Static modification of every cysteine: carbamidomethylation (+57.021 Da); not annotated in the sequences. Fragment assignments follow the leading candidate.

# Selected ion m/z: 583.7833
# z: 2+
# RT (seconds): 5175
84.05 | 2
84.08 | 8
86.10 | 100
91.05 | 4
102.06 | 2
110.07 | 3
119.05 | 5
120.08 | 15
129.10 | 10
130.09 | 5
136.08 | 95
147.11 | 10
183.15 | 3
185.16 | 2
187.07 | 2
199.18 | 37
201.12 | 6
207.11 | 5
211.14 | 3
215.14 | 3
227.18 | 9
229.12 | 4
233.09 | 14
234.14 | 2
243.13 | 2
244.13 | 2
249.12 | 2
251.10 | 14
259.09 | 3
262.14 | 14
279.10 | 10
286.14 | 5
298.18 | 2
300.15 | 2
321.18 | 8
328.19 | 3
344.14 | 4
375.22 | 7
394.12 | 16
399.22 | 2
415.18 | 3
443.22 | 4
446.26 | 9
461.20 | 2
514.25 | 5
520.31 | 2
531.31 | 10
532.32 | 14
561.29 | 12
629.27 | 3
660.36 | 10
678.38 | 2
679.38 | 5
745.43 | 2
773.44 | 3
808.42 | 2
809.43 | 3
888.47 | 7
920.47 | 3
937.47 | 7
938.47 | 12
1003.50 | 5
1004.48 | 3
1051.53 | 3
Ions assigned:
imm K-NH3 84.08
imm L/I 86.10
y1-H2O 129.10
y1-NH3 130.09
imm Y 136.08
y1 147.11
internal DA 187.07
internal DL-CO 201.12
internal DL 229.12
y2-H2O 244.13
a2 251.10
y2 262.14
b2 279.10
internal VDA 286.14
internal DAI 300.15
internal DLV 328.19
internal DDL 344.14
y3 375.22
b3 394.12
internal LVDA 399.22
internal DAID 415.18
internal DDLV 443.22
y4 446.26
y5 561.29
y6 660.36
y7 773.44
y8 888.47
y9 1003.50
Top candidate: YDDLVDAIDK, almost certain
Modifications: none
Formula: C51H79N11O20
Calculated monoisotopic mass: 1165.5503 Da
Precursor error: +1.5 ppm
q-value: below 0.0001
Precursor neutral mass: 1165.552 Da
Residues the ladder does not order: none

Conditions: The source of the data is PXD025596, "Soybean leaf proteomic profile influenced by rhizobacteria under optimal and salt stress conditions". This one is from Glycine max. Soybean seeds were inoculated with the rhizobacteria Rhizobium sp. SL42, Hydrogenophaga sp. SL48, or both, with or without Bradyrhizobium japonicum, and grown under optimal or 150 mM NaCl conditions. Leaf proteomes were compared between inoculated and control plants to study growth promotion and salt stress responses. Recorded for this sample: material: leaf; setting: growth chamber, vermiculite; time: 28 days after planting. The protease used was trypsin. Source instrument: Q Exactive HF.